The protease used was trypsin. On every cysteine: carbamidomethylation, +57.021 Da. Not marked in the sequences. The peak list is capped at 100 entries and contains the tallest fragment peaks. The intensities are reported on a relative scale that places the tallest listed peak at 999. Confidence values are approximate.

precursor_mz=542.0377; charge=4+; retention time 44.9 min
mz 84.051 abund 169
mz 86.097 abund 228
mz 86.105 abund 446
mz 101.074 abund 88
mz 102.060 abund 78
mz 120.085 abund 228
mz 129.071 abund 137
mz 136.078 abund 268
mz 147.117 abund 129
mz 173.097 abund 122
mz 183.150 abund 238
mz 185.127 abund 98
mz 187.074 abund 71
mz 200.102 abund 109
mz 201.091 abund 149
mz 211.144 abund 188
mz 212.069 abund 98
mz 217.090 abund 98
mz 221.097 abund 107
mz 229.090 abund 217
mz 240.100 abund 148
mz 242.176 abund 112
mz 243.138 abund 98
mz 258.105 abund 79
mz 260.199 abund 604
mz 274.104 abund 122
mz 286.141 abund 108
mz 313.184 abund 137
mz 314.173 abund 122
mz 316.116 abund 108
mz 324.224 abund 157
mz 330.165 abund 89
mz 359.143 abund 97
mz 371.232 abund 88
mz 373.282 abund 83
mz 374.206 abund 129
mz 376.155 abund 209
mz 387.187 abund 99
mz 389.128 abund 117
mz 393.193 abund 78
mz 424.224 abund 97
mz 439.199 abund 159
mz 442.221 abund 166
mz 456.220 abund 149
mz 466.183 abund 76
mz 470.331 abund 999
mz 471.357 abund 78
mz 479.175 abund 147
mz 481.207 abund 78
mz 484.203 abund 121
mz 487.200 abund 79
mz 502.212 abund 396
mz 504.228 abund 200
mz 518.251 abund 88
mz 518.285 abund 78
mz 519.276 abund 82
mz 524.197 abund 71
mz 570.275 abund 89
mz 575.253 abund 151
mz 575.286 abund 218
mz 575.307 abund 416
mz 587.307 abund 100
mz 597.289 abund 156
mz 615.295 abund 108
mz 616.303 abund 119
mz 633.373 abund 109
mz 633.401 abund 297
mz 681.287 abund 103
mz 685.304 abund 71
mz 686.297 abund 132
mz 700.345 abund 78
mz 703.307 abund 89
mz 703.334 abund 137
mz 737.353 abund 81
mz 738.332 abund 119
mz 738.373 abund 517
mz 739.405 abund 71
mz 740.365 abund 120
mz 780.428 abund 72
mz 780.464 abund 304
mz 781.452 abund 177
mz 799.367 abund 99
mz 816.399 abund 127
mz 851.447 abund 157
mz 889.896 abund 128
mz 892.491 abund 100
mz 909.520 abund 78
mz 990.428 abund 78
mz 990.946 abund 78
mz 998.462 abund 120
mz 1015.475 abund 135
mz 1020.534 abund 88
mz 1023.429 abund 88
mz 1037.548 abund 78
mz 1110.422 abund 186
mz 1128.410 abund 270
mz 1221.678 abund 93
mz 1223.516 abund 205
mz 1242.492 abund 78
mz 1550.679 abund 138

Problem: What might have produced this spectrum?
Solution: {"NNFQAQIQALEQFYPIIK": "90%"}

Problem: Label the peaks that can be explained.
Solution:
260.199 → y2
373.282 → y3
470.331 → y4
633.401 → y5
780.464 → y6
1037.548 → y8
519.276 → y8²⁺
1221.678 → y10
229.090 → b2
376.155 → b3
504.228 → b4
575.253 → b5
703.307 → b6
816.399 → b7
1015.475 → b9
1020.534 → y8-NH3
212.069 → b2-NH3
487.200 → b4-NH3
685.304 → b6-H2O
686.297 → b6-NH3
799.367 → b7-NH3
998.462 → b9-NH3
313.184 → internal AQI
324.224 → internal PII
374.206 → internal YPI
86.097 → immonium L/I
136.078 → immonium Y

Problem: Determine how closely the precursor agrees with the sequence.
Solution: m/z (calc) = 542.0402; error = -4.6 ppm.

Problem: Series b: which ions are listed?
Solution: b2, b3, b4, b5, b6, b7 and b9.

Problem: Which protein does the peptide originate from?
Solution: Nucleotidyl transferase AbiEii/AbiGii toxin family protein (BB451_07835, A0AB73QIJ4, Helicobacter pylori), residues 18 to 35; number of other genes with the same peptide: 23.